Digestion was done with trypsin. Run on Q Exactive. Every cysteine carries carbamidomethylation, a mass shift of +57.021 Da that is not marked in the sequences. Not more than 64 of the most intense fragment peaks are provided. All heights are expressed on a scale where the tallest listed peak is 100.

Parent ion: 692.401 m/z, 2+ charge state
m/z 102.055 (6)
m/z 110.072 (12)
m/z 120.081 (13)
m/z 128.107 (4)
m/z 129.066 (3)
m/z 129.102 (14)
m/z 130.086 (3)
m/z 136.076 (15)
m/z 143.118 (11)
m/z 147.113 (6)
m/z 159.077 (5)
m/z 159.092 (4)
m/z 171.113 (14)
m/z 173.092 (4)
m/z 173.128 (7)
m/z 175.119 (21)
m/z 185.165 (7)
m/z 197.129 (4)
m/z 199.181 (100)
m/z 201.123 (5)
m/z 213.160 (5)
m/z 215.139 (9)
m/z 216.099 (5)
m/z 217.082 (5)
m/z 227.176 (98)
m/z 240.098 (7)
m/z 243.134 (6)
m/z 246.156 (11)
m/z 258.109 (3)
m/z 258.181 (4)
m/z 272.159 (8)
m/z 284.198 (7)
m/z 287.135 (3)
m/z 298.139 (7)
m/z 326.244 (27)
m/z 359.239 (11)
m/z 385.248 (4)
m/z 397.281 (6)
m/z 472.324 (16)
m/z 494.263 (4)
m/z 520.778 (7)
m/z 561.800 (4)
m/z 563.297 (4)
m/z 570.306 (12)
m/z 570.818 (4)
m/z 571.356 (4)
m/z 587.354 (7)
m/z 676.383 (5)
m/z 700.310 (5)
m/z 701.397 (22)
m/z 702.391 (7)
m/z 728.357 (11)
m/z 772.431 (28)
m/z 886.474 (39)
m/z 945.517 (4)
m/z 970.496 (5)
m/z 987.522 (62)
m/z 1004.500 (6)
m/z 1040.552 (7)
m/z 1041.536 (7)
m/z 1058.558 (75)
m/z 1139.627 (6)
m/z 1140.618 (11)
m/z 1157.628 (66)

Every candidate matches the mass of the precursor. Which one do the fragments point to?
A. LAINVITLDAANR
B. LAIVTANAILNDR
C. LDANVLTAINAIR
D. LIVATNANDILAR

Answer: D
In terms of matched b and y ions, the counts are 1 for A, 6 for B, 2 for C and 15 for D.

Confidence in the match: almost certain, 99%
Peak identities:
mz,ion
175.119,y1
246.156,y2
359.239,y3
472.324,y4
587.354,y5
701.397,y6
772.431,y7
886.474,y8
987.522,y9
494.263,y9(2+)
1058.558,y10
1157.628,y11
227.176,b2
326.244,b3
397.281,b4
970.496,y9-17
1040.552,y10-18
1041.536,y10-17
520.778,y10-18(2+)
1139.627,y11-18
199.181,a2
143.118,internal-VA-28
171.113,internal-VA
173.092,internal-AT
185.165,internal-IV-28
213.160,internal-IV
216.099,internal-TN
272.159,internal-VAT
284.198,internal-IVA
287.135,internal-ATN